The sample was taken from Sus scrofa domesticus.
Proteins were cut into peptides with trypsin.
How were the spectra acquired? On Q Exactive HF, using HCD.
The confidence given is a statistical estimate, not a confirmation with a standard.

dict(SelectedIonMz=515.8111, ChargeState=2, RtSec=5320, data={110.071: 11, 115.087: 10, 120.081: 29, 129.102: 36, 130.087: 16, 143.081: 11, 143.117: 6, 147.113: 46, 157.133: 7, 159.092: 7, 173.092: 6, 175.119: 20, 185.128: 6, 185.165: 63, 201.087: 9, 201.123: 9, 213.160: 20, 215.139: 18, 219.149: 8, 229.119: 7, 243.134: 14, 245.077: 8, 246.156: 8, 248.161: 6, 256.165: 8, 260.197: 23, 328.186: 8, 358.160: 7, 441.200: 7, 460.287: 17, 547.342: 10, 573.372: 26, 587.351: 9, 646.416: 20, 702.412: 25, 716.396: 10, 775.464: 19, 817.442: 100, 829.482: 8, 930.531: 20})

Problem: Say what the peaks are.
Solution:
ion	m/z
y1 +K	147.11
y2 +I	260.20
y5 +SSI	547.34
y6 +V	646.42
y7 +E	775.46
b2 +AA	143.08
b3 +L	256.17
y1-18	129.10
y1-17	130.09
a2	115.09

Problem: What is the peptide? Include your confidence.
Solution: AALEVSSIIK
Assignment confidence: 99%
Probably co-isolated: VLDELTLAR [z=2] - y1 175.12, b2 213.16, y2 246.16, b3 328.19, y4 460.29, y5 573.37, y6 702.41, y7 817.44, y8 930.53